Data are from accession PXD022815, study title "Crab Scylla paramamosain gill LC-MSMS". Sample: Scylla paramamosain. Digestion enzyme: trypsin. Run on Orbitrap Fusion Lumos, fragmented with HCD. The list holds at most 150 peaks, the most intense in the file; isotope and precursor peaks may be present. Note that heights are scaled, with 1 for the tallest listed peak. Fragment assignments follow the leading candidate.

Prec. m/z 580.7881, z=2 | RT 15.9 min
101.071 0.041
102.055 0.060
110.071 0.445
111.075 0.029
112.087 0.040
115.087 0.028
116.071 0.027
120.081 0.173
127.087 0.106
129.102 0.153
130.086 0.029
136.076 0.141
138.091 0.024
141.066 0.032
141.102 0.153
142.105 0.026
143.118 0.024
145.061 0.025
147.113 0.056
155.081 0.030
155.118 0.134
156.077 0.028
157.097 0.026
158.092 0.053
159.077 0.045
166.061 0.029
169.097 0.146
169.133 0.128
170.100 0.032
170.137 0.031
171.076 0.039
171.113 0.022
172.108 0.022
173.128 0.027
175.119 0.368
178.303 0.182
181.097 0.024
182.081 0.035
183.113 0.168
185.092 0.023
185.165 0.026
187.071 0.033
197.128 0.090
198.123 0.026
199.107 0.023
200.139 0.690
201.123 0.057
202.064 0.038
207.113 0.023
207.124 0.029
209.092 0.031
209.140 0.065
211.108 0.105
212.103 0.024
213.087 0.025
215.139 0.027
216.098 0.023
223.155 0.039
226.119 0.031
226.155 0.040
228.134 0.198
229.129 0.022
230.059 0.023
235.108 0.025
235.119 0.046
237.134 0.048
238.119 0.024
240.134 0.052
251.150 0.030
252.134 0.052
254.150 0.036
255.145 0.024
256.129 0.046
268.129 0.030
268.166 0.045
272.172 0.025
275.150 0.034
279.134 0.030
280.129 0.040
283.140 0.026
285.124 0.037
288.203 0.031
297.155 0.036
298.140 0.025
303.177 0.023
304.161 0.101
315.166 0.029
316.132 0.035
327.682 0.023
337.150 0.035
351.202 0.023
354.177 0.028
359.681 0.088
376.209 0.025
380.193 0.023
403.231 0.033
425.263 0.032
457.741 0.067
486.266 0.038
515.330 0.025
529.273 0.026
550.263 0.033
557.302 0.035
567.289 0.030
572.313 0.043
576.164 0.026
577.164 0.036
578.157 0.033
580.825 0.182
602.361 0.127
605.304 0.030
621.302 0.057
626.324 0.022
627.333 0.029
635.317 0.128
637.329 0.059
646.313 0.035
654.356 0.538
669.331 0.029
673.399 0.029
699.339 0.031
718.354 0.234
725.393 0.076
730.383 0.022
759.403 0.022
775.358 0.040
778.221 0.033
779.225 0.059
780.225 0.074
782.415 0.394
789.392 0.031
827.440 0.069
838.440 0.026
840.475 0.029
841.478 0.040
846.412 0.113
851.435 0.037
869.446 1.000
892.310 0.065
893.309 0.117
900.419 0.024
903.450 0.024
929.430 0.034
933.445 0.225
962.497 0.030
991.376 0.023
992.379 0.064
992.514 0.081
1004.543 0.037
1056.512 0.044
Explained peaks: 175.119 is y1, 304.161 is y2, 403.231 is y3, 550.263 is y4, 621.302 is y5, 718.354 is y6, 359.681 is y6(2+), 789.392 is y7, 846.412 is y8, 933.445 is y9, 228.134 is b2, 315.166 is b3, 158.092 is y1-NH3, 486.266 is y4-CH4SO, 557.302 is y5-CH4SO, 654.356 is y6-CH4SO, 327.682 is y6-CH4SO(2+), 725.393 is y7-CH4SO, 782.415 is y8-CH4SO, 869.446 is y9-CH4SO, 211.108 is b2-NH3, 297.155 is b3-H2O, 298.140 is b3-NH3, 354.177 is b4-H2O, 200.139 is a2, 216.098 is int SGA, 226.119 is int GAP, 240.134 is int APA, 316.132 is int PAM[+15.9949], 102.055 is immonium E, 112.087 is immonium R-NH3
Likeliest peptide: NLSGAPAM[+15.9949]VER (confident)
Modifications: oxidation on M8
Elemental formula: C47H81N15O17S
Backbone bonds with an ion: 9 of 10
Organism: Scylla paramamosain
Neutral mass: 1159.562 Da
Residues whose order the peaks leave open: N1-L2